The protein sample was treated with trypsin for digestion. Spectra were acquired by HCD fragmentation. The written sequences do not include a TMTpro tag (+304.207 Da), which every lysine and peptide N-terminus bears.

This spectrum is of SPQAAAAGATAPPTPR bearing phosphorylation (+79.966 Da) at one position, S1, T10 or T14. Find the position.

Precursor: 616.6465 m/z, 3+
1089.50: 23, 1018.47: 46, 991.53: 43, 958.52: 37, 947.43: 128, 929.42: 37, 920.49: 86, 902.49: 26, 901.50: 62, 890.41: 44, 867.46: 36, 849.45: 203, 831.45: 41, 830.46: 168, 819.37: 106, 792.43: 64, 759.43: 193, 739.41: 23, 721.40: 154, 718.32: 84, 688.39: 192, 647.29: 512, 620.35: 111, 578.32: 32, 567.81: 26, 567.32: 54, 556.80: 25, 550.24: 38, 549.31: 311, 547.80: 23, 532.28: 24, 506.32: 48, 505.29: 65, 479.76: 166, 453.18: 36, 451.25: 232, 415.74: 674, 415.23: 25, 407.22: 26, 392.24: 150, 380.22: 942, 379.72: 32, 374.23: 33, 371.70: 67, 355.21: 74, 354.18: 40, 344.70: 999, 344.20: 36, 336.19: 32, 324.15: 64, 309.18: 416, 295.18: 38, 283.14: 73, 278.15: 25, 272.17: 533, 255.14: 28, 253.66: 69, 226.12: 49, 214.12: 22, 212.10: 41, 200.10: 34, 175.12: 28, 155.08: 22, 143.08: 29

SPQAAAAGATAPPT[+79.9663]PR, with T14 as the site. T14 accounts for y5²⁺ at 324.15, y5 at 647.29 and y6 at 718.32, which T10 cannot do. The signal assigned to y5 at 647.29, b4 at 688.39 and b5 at 759.43 is compatible with T14 and not with S1.

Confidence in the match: secure, 99%
Ion assignments: y2 272.17; y5 647.29; y5-H3PO4 549.31; y9-H3PO4 849.45; b5 759.43; b4 688.39; b6 830.46; y7-H3PO4 721.40; b1 392.24; y9 947.43; y6-H3PO4 620.35; y7 819.37; y10-H3PO4 920.49; y6 718.32; y3-H3PO4 355.21; y5²⁺ 324.15; y8-H3PO4 792.43; b7 901.50; int(PQ) 226.12; y10 1018.47; y8 890.41; y11-H3PO4 991.53; y4 550.24; b8 958.52; y9-H2O 929.42; y3 453.18; int(QA) 200.10; int(AA) 143.08; y2-NH3 255.14; y1 175.12; y11 1089.50; int(AAA) 214.12